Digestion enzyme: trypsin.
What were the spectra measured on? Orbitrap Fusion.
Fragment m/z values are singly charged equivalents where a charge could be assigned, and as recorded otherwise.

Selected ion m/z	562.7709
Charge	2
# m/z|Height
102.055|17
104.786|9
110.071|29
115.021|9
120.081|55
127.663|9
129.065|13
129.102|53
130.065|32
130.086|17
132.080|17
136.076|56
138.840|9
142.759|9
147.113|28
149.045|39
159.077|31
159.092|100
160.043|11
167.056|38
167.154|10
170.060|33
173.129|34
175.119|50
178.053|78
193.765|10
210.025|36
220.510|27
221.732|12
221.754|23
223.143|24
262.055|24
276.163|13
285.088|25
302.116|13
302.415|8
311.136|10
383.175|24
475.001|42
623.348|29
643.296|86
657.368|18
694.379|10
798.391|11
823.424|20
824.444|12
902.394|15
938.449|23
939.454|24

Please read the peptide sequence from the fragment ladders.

The precursor, m/z 562.7709 with charge state 2+, has neutral mass 1123.527 Da.

Take water plus a proton (19.018) as the start and read the y series from the C-terminus:
y1 175.119: +156.101 = R
y2 276.163: +101.044 = T
y? 623.348: +347.185 = a gap, left open
y? 694.379: +71.031 = A
y? 823.424: +129.045 = E
y? 938.449: +115.025 = D
What remains between the final y ion and the whole peptide (MH+)? 186.09 = W

Together the steps give WDEA[347.185 Da]TR, with each open stretch written as its mass.

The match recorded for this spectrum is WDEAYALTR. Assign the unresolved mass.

Gap 347.185 -> YAL (347.185)
Whole peptide: calculated 1123.530 Da, measured 1123.527.

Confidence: 0.99
Labelled peaks: 102.055 = Imm-E | 136.076 = Imm-Y | 159.092 = Imm-W | 175.119 = y1 | 276.163 = y2 | 302.116 = b2 | 623.348 = y5 | 694.379 = y6 | 823.424 = y7 | 938.449 = y8 | 939.454 = y8 isotope